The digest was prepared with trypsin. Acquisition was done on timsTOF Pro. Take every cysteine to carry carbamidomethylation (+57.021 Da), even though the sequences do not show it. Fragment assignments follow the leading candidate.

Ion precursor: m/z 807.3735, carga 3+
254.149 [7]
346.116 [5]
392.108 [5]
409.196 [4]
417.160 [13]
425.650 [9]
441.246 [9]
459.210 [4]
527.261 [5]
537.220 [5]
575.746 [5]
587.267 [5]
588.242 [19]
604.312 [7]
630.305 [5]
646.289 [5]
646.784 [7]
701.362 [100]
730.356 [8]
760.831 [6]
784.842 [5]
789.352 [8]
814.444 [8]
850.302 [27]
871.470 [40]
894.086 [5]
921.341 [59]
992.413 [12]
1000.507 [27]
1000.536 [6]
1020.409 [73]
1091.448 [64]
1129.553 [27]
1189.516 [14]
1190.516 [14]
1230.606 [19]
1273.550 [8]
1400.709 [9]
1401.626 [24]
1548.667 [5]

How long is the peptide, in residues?
It contains 21 residues.

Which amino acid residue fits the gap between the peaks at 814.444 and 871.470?
The distance between the peaks is 57.026, which fits the residue mass of glycine (G), 57.021.

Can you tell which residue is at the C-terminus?
It is lysine (K).

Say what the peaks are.
  701.36 y5
  1020.41 b9
  1091.45 b10
  921.34 b8
  871.47 y7
  1000.51 y8
  850.30 b7
  1129.55 y9
  1230.61 y10
  588.24 b5
  1190.52 b11
  417.16 int. TEEG
  992.41 a9
  441.25 y3
  1400.71 y12
  1273.55 b12-H2O
  814.44 y6
  604.31 y4
  346.12 b3
  392.11 int. EM(ox)D
  459.21 int. VTEE

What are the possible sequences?
1. CQGIEM(ox)DAVAVTEEGIPYFFK (99%)

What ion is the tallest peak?
m/z 701.362 is due to y5, that is, the last 5 residues (PYFFK), charge 1+.